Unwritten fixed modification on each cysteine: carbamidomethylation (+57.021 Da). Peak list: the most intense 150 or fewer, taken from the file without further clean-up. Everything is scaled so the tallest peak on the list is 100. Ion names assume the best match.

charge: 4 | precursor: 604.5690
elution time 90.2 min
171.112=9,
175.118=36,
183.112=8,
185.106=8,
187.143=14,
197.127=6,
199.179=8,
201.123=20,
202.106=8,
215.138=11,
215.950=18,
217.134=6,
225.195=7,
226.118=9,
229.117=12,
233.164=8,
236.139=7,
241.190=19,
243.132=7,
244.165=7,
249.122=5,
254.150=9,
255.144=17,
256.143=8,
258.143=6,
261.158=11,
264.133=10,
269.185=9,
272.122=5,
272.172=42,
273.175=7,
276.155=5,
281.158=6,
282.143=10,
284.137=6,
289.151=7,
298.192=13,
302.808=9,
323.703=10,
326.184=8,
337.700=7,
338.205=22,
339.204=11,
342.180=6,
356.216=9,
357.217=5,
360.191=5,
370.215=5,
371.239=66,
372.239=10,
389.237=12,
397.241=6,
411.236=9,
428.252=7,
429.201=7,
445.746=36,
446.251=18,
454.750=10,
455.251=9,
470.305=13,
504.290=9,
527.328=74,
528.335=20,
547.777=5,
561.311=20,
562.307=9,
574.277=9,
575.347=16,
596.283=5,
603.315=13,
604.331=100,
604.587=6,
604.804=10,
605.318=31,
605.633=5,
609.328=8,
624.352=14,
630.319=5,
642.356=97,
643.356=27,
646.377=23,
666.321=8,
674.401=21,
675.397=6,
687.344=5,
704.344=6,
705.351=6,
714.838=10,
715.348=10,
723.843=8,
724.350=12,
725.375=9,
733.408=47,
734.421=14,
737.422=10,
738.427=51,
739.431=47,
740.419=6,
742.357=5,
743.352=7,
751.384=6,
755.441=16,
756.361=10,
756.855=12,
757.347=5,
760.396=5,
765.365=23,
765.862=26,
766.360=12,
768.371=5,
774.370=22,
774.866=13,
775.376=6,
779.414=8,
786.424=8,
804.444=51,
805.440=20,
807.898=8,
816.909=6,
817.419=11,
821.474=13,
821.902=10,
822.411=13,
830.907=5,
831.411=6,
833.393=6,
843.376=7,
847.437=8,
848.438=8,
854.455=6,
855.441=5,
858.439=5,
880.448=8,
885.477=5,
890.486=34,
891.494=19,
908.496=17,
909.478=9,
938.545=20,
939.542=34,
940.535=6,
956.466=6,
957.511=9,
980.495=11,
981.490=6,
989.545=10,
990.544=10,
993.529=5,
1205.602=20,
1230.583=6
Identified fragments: 175.118 y(1) +R, 272.172 y(2) +P, 371.239 y(3) +V, 470.305 y(4) +V, 527.328 y(5) +G, 642.356 y(6) +D, 755.441 y(7) +L, 429.201 b(3) +(ac)-EKE, 705.351 b(5) +YL, 833.393 b(6) +Q, 723.843 b(11)(2+), 774.370 b(12)(2+) +T, 830.907 b(13)(2+) +L, 630.319 b(15)(3+) +LD, 255.144 y(2)-NH3, 624.352 y(6)-H2O, 737.422 y(7)-H2O, 847.437 y(15)-NH3(2+), 282.143 b(2)-H2O, 687.344 b(5)-H2O, 714.838 b(11)-H2O(2+), 765.365 b(12)-H2O(2+), 765.862 b(12)-NH3(2+), 821.902 b(13)-H2O(2+), 822.411 b(13)-NH3(2+), 272.122 int DGV, 273.175 y(2) 13C, 372.239 y(3) 13C, 528.335 y(5) 13C, 643.356 y(6) 13C, 724.350 b(11)(2+) 13C, 766.360 b(12)-NH3(2+) 13C, 774.866 b(12)(2+) 13C, 831.411 b(13)(2+) 13C
Suggested sequence: (ac)-EKEYLQTLHFDTLLDGVVPR
Est. probability: 0.85
Other candidates: another sequence or form, probability 0.15
Elemental formula: C110H171N27O34
Theoretical neutral mass: 2414.2482 Da
Matched intensity: 32%
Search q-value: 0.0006
Observed mass: 2414.247 Da

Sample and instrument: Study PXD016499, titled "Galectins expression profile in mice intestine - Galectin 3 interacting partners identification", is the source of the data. Organism of origin: Mus musculus. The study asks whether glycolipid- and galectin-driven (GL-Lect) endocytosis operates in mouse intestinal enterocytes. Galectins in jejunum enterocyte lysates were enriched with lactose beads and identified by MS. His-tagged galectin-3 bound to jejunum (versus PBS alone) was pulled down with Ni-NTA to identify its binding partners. Digestion protease: trypsin. Precursors were fragmented using HCD.